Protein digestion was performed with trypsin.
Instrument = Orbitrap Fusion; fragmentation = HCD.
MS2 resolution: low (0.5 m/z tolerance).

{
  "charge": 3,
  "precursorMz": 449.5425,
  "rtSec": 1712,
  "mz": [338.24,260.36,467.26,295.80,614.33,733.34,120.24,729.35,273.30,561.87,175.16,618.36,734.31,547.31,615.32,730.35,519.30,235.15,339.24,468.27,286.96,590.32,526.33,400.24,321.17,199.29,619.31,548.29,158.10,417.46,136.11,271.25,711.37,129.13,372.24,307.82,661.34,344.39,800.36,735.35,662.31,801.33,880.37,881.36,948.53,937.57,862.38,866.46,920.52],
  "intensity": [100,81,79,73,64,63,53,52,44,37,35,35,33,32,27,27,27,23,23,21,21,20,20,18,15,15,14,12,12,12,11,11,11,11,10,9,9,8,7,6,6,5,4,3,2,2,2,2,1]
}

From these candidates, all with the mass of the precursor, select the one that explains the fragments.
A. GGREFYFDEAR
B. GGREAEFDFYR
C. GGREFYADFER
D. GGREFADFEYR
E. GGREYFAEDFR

GGREFADFEYR, candidate D. Count the b and y ions that match: 6 for A, 6 for B, 6 for C, 14 for D and 4 for E.

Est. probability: 99%
Peak annotations:
y1 175.16
y2 338.24
y3 467.26
y4 614.33
y4++ 307.82
y5 729.35
y6 800.36
b3 271.25
b4 400.24
b5 547.31
b6 618.36
b7 733.34
b8 880.37
y1-NH3 158.10
y2-NH3 321.17
y5-H2O 711.37
b8-H2O 862.38
a4 372.24
immonium F 120.24
immonium Y 136.11
y3 M+1 468.27
b5 M+1 548.29
y4 M+1 615.32
b6 M+1 619.31
y5 M+1 730.35
b7 M+1 734.31
y6 M+1 801.33